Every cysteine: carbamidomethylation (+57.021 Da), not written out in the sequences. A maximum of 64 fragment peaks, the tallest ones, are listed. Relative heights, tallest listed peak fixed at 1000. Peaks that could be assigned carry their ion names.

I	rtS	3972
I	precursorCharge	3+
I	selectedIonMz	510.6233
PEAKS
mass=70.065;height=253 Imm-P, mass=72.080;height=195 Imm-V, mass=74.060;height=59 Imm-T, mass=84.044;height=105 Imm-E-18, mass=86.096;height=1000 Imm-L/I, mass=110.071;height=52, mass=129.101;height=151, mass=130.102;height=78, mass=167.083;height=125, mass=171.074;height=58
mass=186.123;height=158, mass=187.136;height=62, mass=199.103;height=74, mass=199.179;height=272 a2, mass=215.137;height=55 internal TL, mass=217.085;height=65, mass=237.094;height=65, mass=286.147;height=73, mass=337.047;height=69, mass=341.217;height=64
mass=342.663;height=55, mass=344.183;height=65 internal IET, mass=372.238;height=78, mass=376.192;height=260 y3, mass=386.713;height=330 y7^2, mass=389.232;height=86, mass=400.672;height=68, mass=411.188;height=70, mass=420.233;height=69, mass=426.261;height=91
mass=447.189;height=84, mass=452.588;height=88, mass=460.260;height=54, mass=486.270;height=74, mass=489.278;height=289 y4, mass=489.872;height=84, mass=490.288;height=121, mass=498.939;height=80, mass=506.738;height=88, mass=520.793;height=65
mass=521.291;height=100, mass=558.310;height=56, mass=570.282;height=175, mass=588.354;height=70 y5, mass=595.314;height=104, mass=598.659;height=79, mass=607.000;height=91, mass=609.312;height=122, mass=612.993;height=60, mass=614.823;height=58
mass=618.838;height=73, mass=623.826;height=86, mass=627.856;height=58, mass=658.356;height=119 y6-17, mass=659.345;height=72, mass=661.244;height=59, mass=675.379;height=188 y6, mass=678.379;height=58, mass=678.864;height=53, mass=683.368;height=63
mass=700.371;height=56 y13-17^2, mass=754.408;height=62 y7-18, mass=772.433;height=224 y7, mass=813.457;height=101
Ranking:
1) LIETLSTPSVLSNR - 90%
Elemental formula: C66H116N18O23
Calculated mass: 1528.8461 Da
Error: +1.3 ppm
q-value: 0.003
Stretches of unproven order: L1-T7, S12-R14

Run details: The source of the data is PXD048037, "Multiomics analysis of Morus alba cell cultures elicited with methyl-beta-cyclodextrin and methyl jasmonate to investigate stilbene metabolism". The sample comes from Morus alba. Digestion protease: trypsin. Instrument = 6550 iFunnel Q-TOF LC/MS; fragmentation = CID.